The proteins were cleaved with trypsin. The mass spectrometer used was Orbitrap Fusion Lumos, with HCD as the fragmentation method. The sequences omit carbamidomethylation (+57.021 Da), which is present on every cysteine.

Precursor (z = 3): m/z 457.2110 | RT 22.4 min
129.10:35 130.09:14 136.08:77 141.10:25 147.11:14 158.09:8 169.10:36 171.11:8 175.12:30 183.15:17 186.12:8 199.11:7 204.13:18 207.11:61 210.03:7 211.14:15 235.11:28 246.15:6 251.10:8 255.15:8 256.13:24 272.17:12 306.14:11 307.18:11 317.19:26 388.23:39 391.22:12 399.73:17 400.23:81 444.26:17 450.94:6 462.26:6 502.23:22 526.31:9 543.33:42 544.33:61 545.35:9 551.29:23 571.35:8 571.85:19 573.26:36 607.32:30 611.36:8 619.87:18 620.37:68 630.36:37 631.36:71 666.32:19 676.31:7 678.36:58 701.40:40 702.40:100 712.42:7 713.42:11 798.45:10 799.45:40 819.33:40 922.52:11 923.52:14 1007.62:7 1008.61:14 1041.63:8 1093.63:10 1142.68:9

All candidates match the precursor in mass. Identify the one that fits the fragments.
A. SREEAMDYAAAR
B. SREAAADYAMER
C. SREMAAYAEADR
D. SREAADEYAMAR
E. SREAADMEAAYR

The answer is A, SREEAMDYAAAR.

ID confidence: 0.99
Fragment matches: 136.08: Imm-Y | 158.09: y1-NH3 | 175.12: y1 | 246.15: y2 | 306.14: int(YAA) | 317.19: y3 | 388.23: y4 | 502.23: b4 | 551.29: y5 | 573.26: b5 | 666.32: y6 | 819.33: b7
Another precursor seems to contribute: LPASPATVR/2 at m/z 456.27, with 211.14: b2 | 543.33: y5 | 630.36: y6 | 701.40: y7 | 798.45: y8